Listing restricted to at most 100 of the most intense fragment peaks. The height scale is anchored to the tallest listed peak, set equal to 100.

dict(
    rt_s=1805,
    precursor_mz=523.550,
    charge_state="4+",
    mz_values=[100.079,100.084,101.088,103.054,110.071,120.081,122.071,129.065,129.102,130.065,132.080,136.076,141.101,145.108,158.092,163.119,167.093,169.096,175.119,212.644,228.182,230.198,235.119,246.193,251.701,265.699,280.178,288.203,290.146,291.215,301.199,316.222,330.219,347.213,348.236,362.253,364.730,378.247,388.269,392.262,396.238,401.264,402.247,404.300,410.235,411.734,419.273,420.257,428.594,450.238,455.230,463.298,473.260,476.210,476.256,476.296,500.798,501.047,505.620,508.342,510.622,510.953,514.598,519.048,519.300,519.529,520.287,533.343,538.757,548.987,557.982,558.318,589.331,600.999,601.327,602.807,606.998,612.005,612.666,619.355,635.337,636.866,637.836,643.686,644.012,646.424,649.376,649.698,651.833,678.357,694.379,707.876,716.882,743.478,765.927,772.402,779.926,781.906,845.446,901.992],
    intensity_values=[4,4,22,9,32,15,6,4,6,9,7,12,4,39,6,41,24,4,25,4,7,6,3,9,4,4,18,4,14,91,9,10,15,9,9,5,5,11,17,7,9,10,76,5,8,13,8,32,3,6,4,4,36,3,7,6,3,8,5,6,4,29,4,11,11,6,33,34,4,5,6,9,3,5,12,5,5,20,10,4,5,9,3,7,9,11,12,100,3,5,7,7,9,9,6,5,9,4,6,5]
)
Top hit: (itraq4)-LK(itraq4)EC(cam)C(cam)D(-h2o)K(itraq4)PLLEK(itraq4), probability 0.90
Formula: C81[13C]12H159N21[15N]4O24S2; Theoretical neutral mass: 2090.1715 Da; Explained intensity: 38%; Organism: Bos taurus; Neutral mass: 2090.171 Da; Order not fixed by the main ion series: C5-D6
Labelled peaks: [(145.108, "tag ion"), (230.198, "a1"), (265.699, "b2++"), (291.215, "y1"), (330.219, "b3++"), (402.247, "y2-H2O"), (410.235, "b4++"), (420.257, "y2"), (450.238, "b7+++"), (508.342, "y6++"), (519.048, "precursor-H2O++++"), (519.300, "precursor-H2O++++ isotope"), (520.287, "b9+++"), (533.343, "y3"), (538.757, "b6++"), (557.982, "b10+++"), (558.318, "b10+++ isotope"), (600.999, "b11+++"), (612.005, "y11+++"), (636.866, "y8++"), (646.424, "y4"), (707.876, "y9-H2O++"), (716.882, "y9++"), (743.478, "y5"), (772.402, "y10-H2O++"), (779.926, "b9++")]

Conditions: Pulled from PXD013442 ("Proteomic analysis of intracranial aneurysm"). Organism: Homo sapiens. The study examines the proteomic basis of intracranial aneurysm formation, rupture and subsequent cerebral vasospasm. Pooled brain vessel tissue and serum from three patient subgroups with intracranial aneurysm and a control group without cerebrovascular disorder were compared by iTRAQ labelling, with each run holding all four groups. Experimental condition: material: brain vessel tissue; groups in itraq mix: control and three intracranial aneurysm subgroups (pooled). Protease used: trypsin. Precursors were fragmented using HCD; instrument: LTQ Orbitrap.